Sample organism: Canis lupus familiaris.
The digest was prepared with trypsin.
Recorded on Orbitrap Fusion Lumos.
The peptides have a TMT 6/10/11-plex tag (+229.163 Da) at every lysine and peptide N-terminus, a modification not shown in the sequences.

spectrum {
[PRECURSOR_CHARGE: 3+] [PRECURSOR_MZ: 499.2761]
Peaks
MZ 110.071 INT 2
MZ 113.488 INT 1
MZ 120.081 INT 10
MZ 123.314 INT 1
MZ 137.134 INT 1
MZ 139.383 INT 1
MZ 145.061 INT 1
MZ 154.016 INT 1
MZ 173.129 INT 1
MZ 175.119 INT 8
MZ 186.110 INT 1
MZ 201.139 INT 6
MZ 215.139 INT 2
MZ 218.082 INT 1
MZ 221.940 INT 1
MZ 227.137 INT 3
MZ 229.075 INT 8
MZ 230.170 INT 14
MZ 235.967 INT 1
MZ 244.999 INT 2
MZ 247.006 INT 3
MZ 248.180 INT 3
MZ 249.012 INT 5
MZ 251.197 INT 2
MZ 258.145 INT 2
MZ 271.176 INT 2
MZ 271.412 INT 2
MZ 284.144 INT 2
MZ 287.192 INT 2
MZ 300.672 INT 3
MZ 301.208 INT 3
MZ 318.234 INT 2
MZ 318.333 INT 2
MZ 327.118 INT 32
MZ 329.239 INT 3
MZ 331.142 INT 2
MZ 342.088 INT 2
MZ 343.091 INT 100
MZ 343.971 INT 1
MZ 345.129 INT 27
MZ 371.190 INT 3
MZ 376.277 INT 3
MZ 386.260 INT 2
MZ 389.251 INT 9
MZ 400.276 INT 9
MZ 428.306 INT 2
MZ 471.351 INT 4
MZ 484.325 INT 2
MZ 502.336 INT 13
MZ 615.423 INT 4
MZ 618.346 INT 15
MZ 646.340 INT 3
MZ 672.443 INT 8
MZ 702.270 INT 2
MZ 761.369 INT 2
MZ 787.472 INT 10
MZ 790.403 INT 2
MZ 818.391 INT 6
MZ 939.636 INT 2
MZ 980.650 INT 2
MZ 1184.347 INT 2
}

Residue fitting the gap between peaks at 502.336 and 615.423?
The match is leucine or isoleucine (L/I): gap 113.087, residue mass 113.084.

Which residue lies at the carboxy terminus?
Arginine, i.e. R.

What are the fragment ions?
[(175.119, "y1 +R"), (389.251, "y3 +TI"), (502.336, "y4 +L"), (615.423, "y5 +I"), (672.443, "y6 +G"), (301.208, "b1 +A"), (271.176, "y2-NH3"), (484.325, "y4-H2O"), (646.340, "b4-CH4SO"), (120.081, "imm. F"), (230.170, "cleaved tag")]

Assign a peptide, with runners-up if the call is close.
AM[Oxidation]DFNGILTIR [0.99]

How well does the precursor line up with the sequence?
Expected m/z 499.2762; deviation -0.2 ppm.

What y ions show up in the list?
y1, y3, y4, y5 and y6.